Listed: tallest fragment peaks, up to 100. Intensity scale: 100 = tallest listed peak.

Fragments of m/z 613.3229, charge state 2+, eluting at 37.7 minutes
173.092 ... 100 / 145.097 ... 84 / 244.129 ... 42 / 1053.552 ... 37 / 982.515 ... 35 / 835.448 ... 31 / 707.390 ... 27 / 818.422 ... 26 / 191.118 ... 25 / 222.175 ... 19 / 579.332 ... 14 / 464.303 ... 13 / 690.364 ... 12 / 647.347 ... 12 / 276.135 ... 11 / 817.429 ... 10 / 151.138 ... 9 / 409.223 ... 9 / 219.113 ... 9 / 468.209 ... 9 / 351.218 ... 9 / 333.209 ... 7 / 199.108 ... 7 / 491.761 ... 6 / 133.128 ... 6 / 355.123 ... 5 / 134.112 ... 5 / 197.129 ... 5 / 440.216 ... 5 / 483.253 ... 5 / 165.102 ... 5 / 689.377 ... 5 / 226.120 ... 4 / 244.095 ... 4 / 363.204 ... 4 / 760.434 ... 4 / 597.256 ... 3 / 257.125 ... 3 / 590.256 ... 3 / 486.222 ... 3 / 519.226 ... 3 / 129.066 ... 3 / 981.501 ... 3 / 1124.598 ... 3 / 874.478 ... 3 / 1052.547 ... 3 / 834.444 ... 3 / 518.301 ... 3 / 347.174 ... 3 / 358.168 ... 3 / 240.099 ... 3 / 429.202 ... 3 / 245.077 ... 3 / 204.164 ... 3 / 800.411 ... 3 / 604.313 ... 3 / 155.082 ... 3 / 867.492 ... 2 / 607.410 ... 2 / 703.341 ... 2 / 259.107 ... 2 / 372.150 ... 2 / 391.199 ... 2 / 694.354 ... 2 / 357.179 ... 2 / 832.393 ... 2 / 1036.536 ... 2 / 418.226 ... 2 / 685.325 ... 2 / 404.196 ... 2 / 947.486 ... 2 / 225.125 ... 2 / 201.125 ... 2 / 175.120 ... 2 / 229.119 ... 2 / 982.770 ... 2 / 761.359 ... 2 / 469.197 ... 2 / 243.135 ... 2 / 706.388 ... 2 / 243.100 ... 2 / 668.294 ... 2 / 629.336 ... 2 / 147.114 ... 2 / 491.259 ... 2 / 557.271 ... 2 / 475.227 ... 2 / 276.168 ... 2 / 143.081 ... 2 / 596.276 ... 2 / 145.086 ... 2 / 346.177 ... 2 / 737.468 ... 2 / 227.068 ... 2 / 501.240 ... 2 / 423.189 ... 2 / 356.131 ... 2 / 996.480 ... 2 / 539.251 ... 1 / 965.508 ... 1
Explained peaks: 133.128 [y1-H2O], 134.112 [y1-NH3], 143.081 [AA internal], 145.097 [a2], 151.138 [y1], 155.082 [b2-H2O], 173.092 [b2], 191.118 [AF-CO internal], 201.125 [DL-CO internal], 204.164 [y2-H2O], 219.113 [AF internal], 222.175 [y2], 225.125 [LE-H2O internal], 226.120 [b3-H2O], 229.119 [DL internal], 243.135 [LE internal], 244.095 [QD internal], 244.129 [b3], 257.125 [QQ internal], 276.135 [FQ internal], 333.209 [y3-H2O], 347.174 [AFQ internal], 351.218 [y3], 357.179 [QDL internal], 363.204 [a4], 372.150 [QQD internal], 391.199 [b4], 404.196 [FQQ internal], 409.223 [y7-H2O(2+)], 418.226 [y7(2+)], 464.303 [y4], 483.253 [y8-NH3(2+)], 486.222 [QDLE internal], 491.761 [y8(2+)], 579.332 [y5], 604.313 [p-H2O(2+)], 689.377 [y6-H2O], 690.364 [y6-NH3], 707.390 [y6], 817.429 [y7-H2O], 818.422 [y7-NH3], 835.448 [y7], 982.515 [y8], 1036.536 [y9-NH3], 1053.552 [y9], 1124.598 [y10]
Putative peptide: TAAFQQDLEAK[+4.0251] - 99%
Modified residues: a SILAC label on K11 | Error: +2.0 ppm | Matched intensity: 80% | Backbone bonds with an ion: 10 of 10 | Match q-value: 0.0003 | Taxon: Homo sapiens | Order not fixed by the main ion series: none

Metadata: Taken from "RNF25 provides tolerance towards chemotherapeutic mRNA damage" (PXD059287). Species of origin: Homo sapiens. The sample: strain: HAP1; material: cells; dose: 5 µM; time: 4 hours; extract: diGly (ubiquitin remnant) peptide enrichment. Proteins were subjected to digestion with trypsin. Precursors were fragmented using HCD; instrument: Q Exactive Plus.